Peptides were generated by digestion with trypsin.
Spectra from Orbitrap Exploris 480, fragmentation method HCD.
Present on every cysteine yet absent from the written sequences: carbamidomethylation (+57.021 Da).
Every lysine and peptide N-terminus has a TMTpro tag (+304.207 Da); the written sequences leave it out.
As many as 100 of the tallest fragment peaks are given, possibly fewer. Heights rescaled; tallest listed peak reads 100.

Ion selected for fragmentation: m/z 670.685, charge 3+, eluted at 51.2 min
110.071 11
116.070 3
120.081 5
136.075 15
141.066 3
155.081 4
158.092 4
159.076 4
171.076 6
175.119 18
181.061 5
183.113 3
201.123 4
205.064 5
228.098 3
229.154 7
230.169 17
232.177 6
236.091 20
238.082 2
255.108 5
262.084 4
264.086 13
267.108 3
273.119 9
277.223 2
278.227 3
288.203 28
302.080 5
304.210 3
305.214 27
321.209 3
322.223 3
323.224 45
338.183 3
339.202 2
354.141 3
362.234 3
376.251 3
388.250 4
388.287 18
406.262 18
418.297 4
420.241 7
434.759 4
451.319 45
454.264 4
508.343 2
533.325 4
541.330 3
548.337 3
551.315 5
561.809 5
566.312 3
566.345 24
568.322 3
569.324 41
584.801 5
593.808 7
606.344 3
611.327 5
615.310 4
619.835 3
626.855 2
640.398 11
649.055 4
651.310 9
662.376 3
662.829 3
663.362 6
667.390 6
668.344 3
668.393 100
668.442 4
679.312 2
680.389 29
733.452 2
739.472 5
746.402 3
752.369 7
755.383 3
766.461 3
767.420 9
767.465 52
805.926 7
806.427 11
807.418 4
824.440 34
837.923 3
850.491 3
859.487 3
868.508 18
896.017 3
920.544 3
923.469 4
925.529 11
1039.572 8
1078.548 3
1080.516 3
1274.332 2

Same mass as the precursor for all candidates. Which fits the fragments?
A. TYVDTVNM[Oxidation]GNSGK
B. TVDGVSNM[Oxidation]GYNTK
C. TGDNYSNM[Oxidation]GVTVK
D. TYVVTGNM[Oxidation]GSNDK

D; TYVVTGNM[Oxidation]GSNDK.

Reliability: 99%
Assignments: immonium Y 136.075, internal TG-H2O 141.066, internal TG 159.076, internal VT-H2O 183.113, internal VT 201.123, internal M[Oxidation]G 205.064, internal TGN-H2O 255.108, internal NM[Oxidation] 262.084, internal TGN 273.119, intact tag 305.214, b1 406.262, y1 451.319, a2 541.330, y2-H2O 548.337, b2-H2O 551.315, y2 566.345, b2 569.324, a3 640.398, y3-H2O 662.376, y10-H2O^2+ 662.829, y3-NH3 663.362, b3 668.393, y3 680.389, y4 767.420, b4 767.465, y5-H2O 806.427, y5-NH3 807.418, y5 824.440, b5-H2O 850.491, b5 868.508, b6 925.529, b7 1039.572, y8-CH4SO 1078.548